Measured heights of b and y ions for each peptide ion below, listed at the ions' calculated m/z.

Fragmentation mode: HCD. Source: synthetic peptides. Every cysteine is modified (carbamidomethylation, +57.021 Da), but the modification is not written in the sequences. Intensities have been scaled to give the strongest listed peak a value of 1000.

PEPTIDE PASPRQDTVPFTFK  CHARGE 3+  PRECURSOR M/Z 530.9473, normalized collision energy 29
BEGIN PEAKS
- 147.113 (404) "y1"
- 169.097 (362) "b2"
- 256.129 (139) "b3"
- 294.181 (179) "y2"
- 320.179 (211) "y5 2+"
- 376.688 (96) "b7 2+"
- 395.229 (66) "y3"
- 427.212 (202) "b8 2+"
- 476.746 (127) "b9 2+"
- 509.283 (568) "b5"
- 525.272 (876) "b10 2+"
- 542.297 (87) "y4"
- 598.807 (68) "b11 2+"
- 639.350 (520) "y5"
- 649.330 (136) "b12 2+"
- 668.356 (310) "y11 2+"
- 711.872 (1000) "y12 2+"
- 747.391 (976) "y13 2+"
- 952.485 (154) "b9"
END PEAKS

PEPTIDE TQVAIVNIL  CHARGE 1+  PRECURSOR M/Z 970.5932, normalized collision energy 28
BEGIN PEAKS
- 230.114 (378) "b2"
- 245.186 (34) "y2"
- 329.182 (445) "b3"
- 359.229 (22) "y3"
- 400.219 (1000) "b4"
- 458.297 (38) "y4"
- 513.303 (862) "b5"
- 571.381 (27) "y5"
- 612.372 (445) "b6"
- 642.419 (31) "y6"
- 726.414 (407) "b7"
- 839.499 (705) "b8"
END PEAKS

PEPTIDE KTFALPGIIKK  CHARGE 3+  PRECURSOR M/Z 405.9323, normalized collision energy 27
BEGIN PEAKS
- 147.113 (70) "y1"
- 194.650 (8) "y3 2+"
- 230.150 (31) "b2"
- 251.192 (16) "y4 2+"
- 275.208 (91) "y2"
- 328.229 (1000) "y6 2+"
- 377.218 (33) "b3"
- 384.771 (15) "y7 2+"
- 388.292 (136) "y3"
- 448.255 (573) "b4"
- 493.823 (26) "y9 2+"
- 501.376 (69) "y4"
- 535.342 (8) "b10 2+"
- 544.347 (70) "y10 2+"
- 558.397 (378) "y5"
- 561.340 (432) "b5"
- 655.450 (747) "y6"
- 715.414 (96) "b7"
- 768.534 (24) "y7"
- 828.498 (19) "b8"
- 839.571 (52) "y8"
- 941.582 (7) "b9"
END PEAKS

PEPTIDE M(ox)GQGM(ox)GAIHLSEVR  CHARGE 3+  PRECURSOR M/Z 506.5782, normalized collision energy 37
BEGIN PEAKS
- 175.119 (260) "y1"
- 205.064 (198) "b2"
- 274.187 (695) "y2"
- 333.123 (131) "b3"
- 370.706 (560) "y6 2+"
- 390.144 (24) "b4"
- 403.230 (74) "y3"
- 427.248 (86) "y7 2+"
- 462.767 (46) "y8 2+"
- 490.262 (782) "y4"
- 491.277 (346) "y9 2+"
- 564.795 (44) "y10 2+"
- 593.306 (108) "y11 2+"
- 594.201 (12) "b6"
- 603.346 (1000) "y5"
- 665.238 (16) "b7"
- 685.846 (29) "y13 2+"
- 740.405 (820) "y6"
- 778.322 (13) "b8"
- 853.489 (220) "y7"
- 924.526 (54) "y8"
- 981.548 (177) "y9"
- 1185.604 (11) "y11"
END PEAKS

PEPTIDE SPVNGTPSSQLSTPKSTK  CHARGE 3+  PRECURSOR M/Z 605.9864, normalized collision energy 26
BEGIN PEAKS
- 147.113 (63) "y1"
- 185.092 (308) "b2"
- 280.674 (17) "y5 2+"
- 284.160 (259) "b3"
- 331.198 (13) "y6 2+"
- 335.193 (51) "y3"
- 374.714 (26) "y7 2+"
- 398.203 (150) "b4"
- 431.256 (108) "y8 2+"
- 455.225 (18) "b5"
- 538.801 (49) "y10 2+"
- 556.273 (175) "b6"
- 560.340 (273) "y5"
- 630.843 (806) "y12 2+"
- 661.388 (176) "y6"
- 681.367 (129) "y13 2+"
- 709.878 (456) "y14 2+"
- 740.357 (101) "b8"
- 748.420 (600) "y7"
- 766.899 (1000) "y15 2+"
- 816.434 (394) "y16 2+"
- 827.389 (57) "b9"
- 861.504 (275) "y8"
- 955.448 (225) "b10"
- 989.563 (20) "y9"
- 1163.627 (18) "y11"
- 1260.679 (112) "y12"
END PEAKS

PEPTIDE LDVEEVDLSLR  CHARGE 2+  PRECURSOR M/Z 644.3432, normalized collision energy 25
BEGIN PEAKS
- 175.119 (78) "y1"
- 229.118 (1000) "b2"
- 288.203 (92) "y2"
- 302.177 (2) "y5 2+"
- 328.187 (405) "b3"
- 351.711 (6) "y6 2+"
- 375.235 (310) "y3"
- 416.232 (8) "y7 2+"
- 457.229 (307) "b4"
- 480.753 (39) "y8 2+"
- 488.319 (234) "y4"
- 530.288 (355) "y9 2+"
- 586.272 (223) "b5"
- 587.801 (13) "y10 2+"
- 603.346 (684) "y5"
- 685.340 (96) "b6"
- 702.414 (579) "y6"
- 800.367 (45) "b7"
- 831.457 (706) "y7"
- 913.451 (24) "b8"
- 960.500 (670) "y8"
- 1000.483 (7) "b9"
- 1059.568 (262) "y9"
- 1113.567 (1) "b10"
- 1174.595 (130) "y10"
END PEAKS

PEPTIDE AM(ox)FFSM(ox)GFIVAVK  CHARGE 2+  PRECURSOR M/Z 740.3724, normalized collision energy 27
BEGIN PEAKS
- 147.113 (229) "y1"
- 219.080 (1000) "b2"
- 246.181 (162) "y2"
- 317.218 (385) "y3"
- 366.148 (642) "b3"
- 416.287 (236) "y4"
- 484.268 (47) "y9 2+"
- 513.217 (115) "b4"
- 529.371 (121) "y5"
- 557.802 (43) "y10 2+"
- 600.249 (31) "b5"
- 631.336 (250) "y11 2+"
- 704.854 (115) "y12 2+"
- 733.461 (315) "y7"
- 880.496 (204) "y8"
- 951.374 (54) "b8"
- 967.528 (952) "y9"
- 1064.458 (93) "b9"
- 1114.597 (577) "y10"
- 1163.526 (39) "b10"
- 1261.665 (903) "y11"
END PEAKS

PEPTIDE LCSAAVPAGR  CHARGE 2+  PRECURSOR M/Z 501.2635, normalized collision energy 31
BEGIN PEAKS
- 175.119 (20) "y1"
- 232.140 (8) "y2"
- 274.122 (226) "b2"
- 303.178 (9) "y3"
- 361.154 (39) "b3"
- 400.230 (458) "y4"
- 432.191 (11) "b4"
- 444.721 (48) "y9 2+"
- 499.299 (178) "y5"
- 503.228 (17) "b5"
- 570.336 (265) "y6"
- 602.297 (7) "b6"
- 641.373 (214) "y7"
- 728.405 (1000) "y8"
- 888.436 (64) "y9"
END PEAKS

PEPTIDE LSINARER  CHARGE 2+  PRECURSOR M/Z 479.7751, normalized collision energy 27
BEGIN PEAKS
- 175.119 (1000) "y1"
- 201.123 (461) "b2"
- 266.154 (34) "y4 2+"
- 304.162 (151) "y2"
- 323.175 (108) "y5 2+"
- 379.717 (424) "y6 2+"
- 423.233 (525) "y7 2+"
- 428.250 (28) "b4"
- 460.263 (47) "y3"
- 499.287 (26) "b5"
- 531.300 (101) "y4"
- 645.343 (233) "y5"
- 655.389 (119) "b6"
- 758.427 (118) "y6"
- 784.431 (674) "b7"
- 845.459 (88) "y7"
END PEAKS

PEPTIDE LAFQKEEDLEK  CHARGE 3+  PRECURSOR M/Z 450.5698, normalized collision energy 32
BEGIN PEAKS
- 147.113 (766) "y1"
- 185.128 (749) "b2"
- 389.239 (281) "y3"
- 445.727 (183) "y7 2+"
- 460.255 (32) "b4"
- 504.266 (221) "y4"
- 509.756 (176) "y8 2+"
- 583.290 (897) "y9 2+"
- 618.809 (1000) "y10 2+"
- 633.309 (218) "y5"
- 762.352 (439) "y6"
- 890.447 (690) "y7"
- 961.463 (64) "b8"
- 1018.505 (82) "y8"
END PEAKS

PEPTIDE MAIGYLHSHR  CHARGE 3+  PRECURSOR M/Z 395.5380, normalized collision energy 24
BEGIN PEAKS
- 175.119 (184) "y1"
- 203.085 (251) "b2"
- 268.638 (60) "y4 2+"
- 316.169 (41) "b3"
- 325.180 (48) "y5 2+"
- 399.210 (231) "y3"
- 406.712 (63) "y6 2+"
- 435.222 (724) "y7 2+"
- 491.764 (1000) "y8 2+"
- 527.283 (925) "y9 2+"
- 536.269 (242) "y4"
- 649.353 (194) "y5"
- 869.438 (218) "y7"
END PEAKS

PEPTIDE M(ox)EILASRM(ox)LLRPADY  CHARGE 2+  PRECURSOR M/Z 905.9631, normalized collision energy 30
BEGIN PEAKS
- 182.081 (31) "y1"
- 277.085 (180) "b2"
- 297.108 (35) "y2"
- 390.169 (277) "b3"
- 465.198 (461) "y4"
- 503.253 (58) "b4"
- 621.299 (157) "y5"
- 673.868 (205) "b11 2+"
- 734.383 (89) "y6"
- 767.924 (363) "y13 2+"
- 815.426 (1000) "b14 2+"
- 817.424 (77) "b7"
- 832.445 (126) "y14 2+"
- 847.467 (91) "y7"
END PEAKS

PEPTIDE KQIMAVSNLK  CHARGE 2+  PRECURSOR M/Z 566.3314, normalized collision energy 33
BEGIN PEAKS
- 147.113 (819) "y1"
- 257.161 (168) "b2"
- 260.197 (212) "y2"
- 370.245 (130) "b3"
- 374.240 (134) "y3"
- 461.272 (374) "y4"
- 493.279 (86) "b9 2+"
- 560.340 (199) "y5"
- 572.323 (113) "b5"
- 631.377 (403) "y6"
- 671.391 (161) "b6"
- 762.418 (709) "y7"
- 872.466 (167) "b8"
- 875.502 (1000) "y8"
- 985.550 (129) "b9"
- 1003.560 (324) "y9"
END PEAKS

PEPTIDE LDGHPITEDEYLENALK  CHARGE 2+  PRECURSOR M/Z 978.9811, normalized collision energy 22
BEGIN PEAKS
- 147.113 (60) "y1"
- 423.199 (1000) "b4"
- 445.277 (98) "y4"
- 633.336 (184) "b6"
- 767.885 (102) "y13 2+"
- 836.415 (148) "y14 2+"
- 849.386 (319) "b15 2+"
- 864.926 (860) "y15 2+"
- 922.439 (96) "y16 2+"
- 1094.536 (126) "y9"
- 1223.579 (70) "y10"
- 1324.627 (192) "y11"
- 1383.643 (64) "b12"
- 1437.711 (79) "y12"
- 1512.685 (85) "b13"
- 1534.764 (917) "y13"
END PEAKS